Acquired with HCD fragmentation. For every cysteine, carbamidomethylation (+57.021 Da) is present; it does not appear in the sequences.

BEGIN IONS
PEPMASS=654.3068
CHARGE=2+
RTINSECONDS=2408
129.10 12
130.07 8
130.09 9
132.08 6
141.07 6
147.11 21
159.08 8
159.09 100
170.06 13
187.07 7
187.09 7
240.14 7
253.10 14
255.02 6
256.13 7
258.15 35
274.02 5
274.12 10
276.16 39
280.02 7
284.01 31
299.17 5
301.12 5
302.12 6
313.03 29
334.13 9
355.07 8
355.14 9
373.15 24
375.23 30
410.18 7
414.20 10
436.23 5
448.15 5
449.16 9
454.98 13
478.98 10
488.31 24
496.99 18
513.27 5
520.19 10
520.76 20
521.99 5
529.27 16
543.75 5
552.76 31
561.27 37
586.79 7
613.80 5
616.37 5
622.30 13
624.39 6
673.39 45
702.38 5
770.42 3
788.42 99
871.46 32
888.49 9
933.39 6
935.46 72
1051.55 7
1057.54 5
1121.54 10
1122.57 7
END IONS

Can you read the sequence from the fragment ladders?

With a charge of 2+, the precursor at m/z 654.3068 amounts to 1306.599 Da as a neutral molecule.

y ladder from the C-terminus, baseline water + proton = 19.018:
y1 147.11: +128.09 = K
y2 276.16: +129.05 = E
y3 375.23: +99.07 = V
y4 488.31: +113.08 = L/I
y5 616.37: +128.06 = Q
y6 673.39: +57.02 = G
y7 788.42: +115.03 = D
y8 935.46: +147.04 = M(+15.99)
y9 1121.54: +186.08 = W
What is left from the last y ion to MH+: 186.07 = maybe W, or A + D, or E + G; order not shown

b ladder from the N-terminus, baseline proton = 1.007:
b ion 187.07: +186.06 = maybe W, or A + D, or E + G; order not shown
b ion 373.15: +186.08 = W
b ion 520.19: +147.04 = M(+15.99)
b ion 933.39: +413.20 = a gap, not read here
What is left from the last b ion to MH+ less water: 356.21 = a gap, not read here

Partial sequence: [gap 186.06]WM[Oxidation]DGQLVEK. Each L may be isoleucine.

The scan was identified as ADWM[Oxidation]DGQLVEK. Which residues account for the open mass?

The gap of 186.06 is AD, calculated 186.064.
Whole peptide: calculated 1306.586 Da, measured 1306.599.

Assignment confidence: confident
Peak annotations: 129.10 (y1-H2O), 130.09 (y1-NH3), 147.11 (y1), 159.08 (a2), 159.09 (imm(W)), 187.07 (b2), 258.15 (y2-H2O), 274.12 (internal DW-CO), 276.16 (y2), 299.17 (internal GQL), 301.12 (internal DGQ), 302.12 (internal DW), 334.13 (internal WM[Oxidation]), 355.14 (b3-H2O), 373.15 (b3), 375.23 (y3), 414.20 (internal DGQL), 448.15 (internal M[Oxidation]DGQ), 449.16 (internal DWM[Oxidation]), 488.31 (y4), 520.19 (b4), 529.27 (y9-CH4SO++), 552.76 (y9-NH3++), 561.27 (y9++), 616.37 (y5), 622.30 (precursor-CH4SO++), 673.39 (y6), 770.42 (y7-H2O), 788.42 (y7), 871.46 (y8-CH4SO), 933.39 (b8), 935.46 (y8), 1057.54 (y9-CH4SO), 1121.54 (y9)